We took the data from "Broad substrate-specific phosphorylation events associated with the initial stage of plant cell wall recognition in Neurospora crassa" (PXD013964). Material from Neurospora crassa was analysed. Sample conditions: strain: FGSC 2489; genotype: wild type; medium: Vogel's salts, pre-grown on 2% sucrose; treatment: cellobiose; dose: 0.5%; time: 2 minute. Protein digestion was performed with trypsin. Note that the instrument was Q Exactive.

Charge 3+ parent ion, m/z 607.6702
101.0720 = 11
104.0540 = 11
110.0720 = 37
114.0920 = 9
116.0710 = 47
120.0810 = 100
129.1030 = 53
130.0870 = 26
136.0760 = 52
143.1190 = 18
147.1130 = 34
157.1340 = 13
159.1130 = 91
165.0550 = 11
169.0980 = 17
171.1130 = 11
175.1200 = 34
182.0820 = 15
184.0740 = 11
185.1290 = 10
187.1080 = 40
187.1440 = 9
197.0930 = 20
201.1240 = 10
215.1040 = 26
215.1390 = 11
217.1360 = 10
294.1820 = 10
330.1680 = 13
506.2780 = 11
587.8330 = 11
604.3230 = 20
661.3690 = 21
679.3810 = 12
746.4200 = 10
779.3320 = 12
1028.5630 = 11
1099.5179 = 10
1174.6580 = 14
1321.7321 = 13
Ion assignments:
147.1130 y1 +K
294.1820 y2 +F
1174.6580 y11
587.8330 y11²⁺
1321.7321 y12 +F
661.3690 y12²⁺
746.4200 y14²⁺ +AV
187.1080 b2 +SV
330.1680 b3 +E(+14.02)
129.1030 y1-H2O
130.0870 y1-NH3
169.0980 b2-H2O
159.1130 a2
143.1190 int. AV-CO
157.1340 int. IA-CO
171.1130 int. AV
185.1290 int. IA
197.0930 int. E(+14.02)A-H2O
215.1040 int. E(+14.02)A
120.0810 imm(F)
Leading candidate: SVE(+14.02)AVFGVE(+14.02)RPIASGFK (0.20); else SVE(+14.02)AVFGVER(+14.02)PIASGFK (0.15); else none of these (0.65)
Neutral mass: 1819.989 Da